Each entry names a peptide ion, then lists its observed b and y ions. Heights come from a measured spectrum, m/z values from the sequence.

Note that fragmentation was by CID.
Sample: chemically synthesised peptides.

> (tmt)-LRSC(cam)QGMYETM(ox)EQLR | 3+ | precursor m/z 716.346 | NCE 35
531.773	50	b7++
613.305	50	b8++
677.826	100	b9++
728.350	25	b10++
866.389	25	b12++
986.960	25	b14++

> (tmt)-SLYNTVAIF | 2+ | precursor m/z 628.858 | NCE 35
279.170	17	y2
350.207	17	y3
907.509	33	b6
978.546	100	b7

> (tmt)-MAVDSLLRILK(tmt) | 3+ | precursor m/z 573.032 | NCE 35
361.211	3	b1
376.276	12	y1
379.776	1	y4++
432.248	3	b2
436.318	2	y5++
489.360	12	y2
492.860	3	y6++
531.316	4	b3
536.376	100	y7++
558.326	21	b8++
593.890	2	y8++
602.444	10	y3
614.868	2	b9++
643.424	3	y9++
646.343	50	b4
671.410	4	b10++
678.942	12	y10++
733.375	6	b5
846.459	6	b6
959.543	1	b7

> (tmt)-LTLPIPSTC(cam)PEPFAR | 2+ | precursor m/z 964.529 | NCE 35
343.254	12	b1
444.302	26	b2
490.277	17	y4
557.386	36	b3
581.271	2	y10++
654.439	9	b4
716.373	6	y6
767.523	31	b5
876.403	4	y7
977.451	2	y8
1052.655	2	b8
1064.483	3	y9
1161.536	60	y10
1212.686	4	b9
1274.620	4	y11
1371.673	100	y12
1438.781	12	b11
1484.757	11	y13
1585.804	17	y14
1753.940	2	b14

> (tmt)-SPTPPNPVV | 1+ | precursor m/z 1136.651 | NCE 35
515.303	19	b3
525.303	2	y5
622.356	100	y6
723.404	2	y7
820.456	35	y8
823.451	72	b6
920.504	4	b7
1019.572	54	b8

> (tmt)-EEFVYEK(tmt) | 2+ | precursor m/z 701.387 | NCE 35
359.213	35	b1
376.276	100	y1
384.229	1	y4++
488.255	70	b2
505.318	33	y2
635.324	67	b3
668.382	88	y3
734.392	63	b4
767.450	47	y4
897.456	30	b5
914.518	77	y5
1026.498	75	b6
1043.561	39	y6

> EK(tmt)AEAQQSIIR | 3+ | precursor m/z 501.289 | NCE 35
175.119	26	y1
201.147	23	y3++
244.158	2	b2++
279.676	5	b3++
288.203	26	y2
308.692	8	y5++
344.197	38	b4++
372.722	20	y6++
379.716	28	b5++
401.287	26	y3
408.240	46	y7++
443.745	51	b6++
472.762	13	y8++
487.308	57	b2
488.319	100	y4
507.775	11	b7++
508.280	15	y9++
551.291	13	b8++
558.345	28	b3
607.833	11	b9++
616.378	92	y5
664.375	31	b10++
687.387	54	b4
744.436	46	y6
758.425	15	b5
815.473	61	y7
886.483	5	b6
944.516	2	y8

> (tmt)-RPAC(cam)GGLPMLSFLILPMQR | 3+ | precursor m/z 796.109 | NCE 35
303.178	2	y2
322.681	2	y5++
357.700	2	b4++
386.271	5	b1
414.721	4	b6++
434.218	4	y3
435.765	2	y7++
471.263	12	b7++
483.324	1	b2
519.789	16	b8++
531.271	78	y4
552.815	2	y9++
554.361	3	b3
585.310	46	b9++
609.357	3	y10++
641.852	53	b10++
644.355	63	y5
674.878	6	y11++
685.368	69	b11++
714.392	2	b4
723.404	12	y12++
757.439	66	y6
758.902	83	b12++
771.413	15	b5
808.457	10	y14++
815.444	100	b13++
828.435	9	b6
836.967	1	y15++
870.523	40	y7
871.986	65	b14++
916.983	2	y16++
928.528	77	b15++
941.519	26	b7
952.501	2	y17++
977.054	3	b16++
1017.591	21	y8
1042.575	7	b17++
1104.623	42	y9
1106.604	16	b18++
1169.612	4	b9
1217.708	11	y10
1282.696	5	b10
1348.748	11	y11
1369.728	2	b11
1445.801	6	y12
1516.797	2	b12
1742.965	1	b14

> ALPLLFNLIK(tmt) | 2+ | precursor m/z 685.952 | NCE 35
376.276	52	y1
395.265	4	b4
489.360	44	y2
508.349	16	b5
593.892	100	y8++
602.444	5	y3
650.434	3	y9++
655.418	19	b6
716.487	14	y4
769.461	7	b7
863.555	21	y5
882.545	24	b8
976.639	6	y6
995.629	45	b9
1186.776	2	y8

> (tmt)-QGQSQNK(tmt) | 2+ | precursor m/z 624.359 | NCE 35
358.229	38	b1
376.276	31	y1
415.250	15	b2
490.319	23	y2
543.309	38	b3
618.377	15	y3
705.409	31	y4
758.399	15	b5
833.468	15	y5
872.442	31	b6
890.489	100	y6